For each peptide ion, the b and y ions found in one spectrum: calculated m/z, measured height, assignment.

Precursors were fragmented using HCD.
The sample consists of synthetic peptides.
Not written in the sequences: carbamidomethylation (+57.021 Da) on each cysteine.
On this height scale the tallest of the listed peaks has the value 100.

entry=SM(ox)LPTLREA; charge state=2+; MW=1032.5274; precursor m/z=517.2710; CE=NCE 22
#M/Z  intensity  Ion
815.4444  2  b(7)
799.4672  35  y(7)
686.3832  100  y(6)
659.3433  2  b(6)
589.3304  3  y(5)
488.2827  2  y(4)
473.7549  2  y(8) 2+
472.7471  7  b(8) 2+
400.2372  7  y(7) 2+
375.1987  4  y(3)
348.1588  44  b(3)
343.6952  2  y(6) 2+
235.0747  51  b(2)

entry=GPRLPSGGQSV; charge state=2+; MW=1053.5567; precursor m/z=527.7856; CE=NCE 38
#M/Z  intensity  Ion
937.4850  8  b(10)
850.4530  68  b(9)
722.3944  97  b(8)
665.3729  56  b(7)
631.3046  10  y(7)
608.3515  42  b(6)
521.3195  9  b(5)
425.7301  9  b(9) 2+
424.2667  52  b(4)
361.7008  19  b(8) 2+
333.1901  16  b(7) 2+
311.1826  65  b(3)
304.6794  3  b(6) 2+
261.1634  7  b(5) 2+
205.1183  100  y(2)
155.0815  5  b(2)
118.0863  47  y(1)

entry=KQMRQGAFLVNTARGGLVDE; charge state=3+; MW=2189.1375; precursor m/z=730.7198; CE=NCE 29
#M/Z  intensity  Ion
1243.6641  7  y(12)
1159.6405  7  b(10)
1130.5801  38  y(11)
1060.5720  19  b(9)
1031.5116  100  y(10)
1022.0494  40  b(19) 2+
964.5360  66  b(18) 2+
947.4880  24  b(8)
917.4687  29  y(9)
915.0018  67  b(17) 2+
858.4597  16  b(16) 2+
816.4210  24  y(8)
801.4383  14  b(14) 2+
800.4196  16  b(7)
745.3839  7  y(7)
731.3884  83  y(14) 2+
687.8691  3  b(12) 2+
637.3453  12  b(11) 2+
580.3239  36  b(10) 2+
544.3024  3  b(4)
530.7897  86  b(9) 2+
474.2476  53  b(8) 2+
400.7134  14  b(7) 2+
362.1558  9  y(3)
263.0874  95  y(2)
257.1608  5  b(2)
148.0604  97  y(1)

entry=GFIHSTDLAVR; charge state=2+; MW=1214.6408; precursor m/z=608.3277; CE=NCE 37
#M/Z  intensity  Ion
1011.5582  6  y(9)
898.4741  51  y(8)
871.4308  2  b(8)
761.4152  100  y(7)
758.3468  3  b(7)
674.3832  32  y(6)
573.3355  8  y(5)
458.3085  54  y(4)
455.2401  5  b(4)
449.7407  29  y(8) 2+
345.2245  5  y(3)
274.1874  5  y(2)
205.0972  17  b(2)
175.1190  40  y(1)

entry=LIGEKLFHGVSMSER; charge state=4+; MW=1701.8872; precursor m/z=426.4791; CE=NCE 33
#M/Z  intensity  Ion
1162.5674  4  y(10)
1049.4833  10  y(9)
902.4149  15  y(8)
765.3560  48  y(7)
738.8668  15  y(13) 2+
710.3561  4  y(12) 2+
708.3345  13  y(6)
645.8348  18  y(11) 2+
609.2661  64  y(5)
591.3375  7  b(11) 2+
581.7873  9  y(10) 2+
525.2453  5  y(9) 2+
522.2341  23  y(4)
498.2873  12  b(9) 2+
492.9136  11  y(13) 3+
469.7766  5  b(8) 2+
451.7111  19  y(8) 2+
391.1936  100  y(3)
304.1616  19  y(2)
284.1969  5  b(3)
227.1754  25  b(2)
196.1004  3  y(3) 2+
175.1190  69  y(1)

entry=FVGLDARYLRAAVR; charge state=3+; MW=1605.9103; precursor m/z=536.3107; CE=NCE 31
#M/Z  intensity  Ion
759.4148  4  b(7)
730.4282  15  y(13) 2+
716.9066  23  b(13) 2+
680.8940  100  y(12) 2+
667.3724  6  b(12) 2+
652.3833  6  y(11) 2+
631.8538  2  b(11) 2+
596.3353  21  b(10) 2+
595.8412  15  y(10) 2+
538.3278  69  y(9) 2+
532.2766  12  b(5)
502.8092  2  y(8) 2+
424.7587  6  y(7) 2+
417.2496  6  b(4)
416.2616  12  y(4)
304.1656  15  b(3)
247.1441  56  b(2)
175.1190  40  y(1)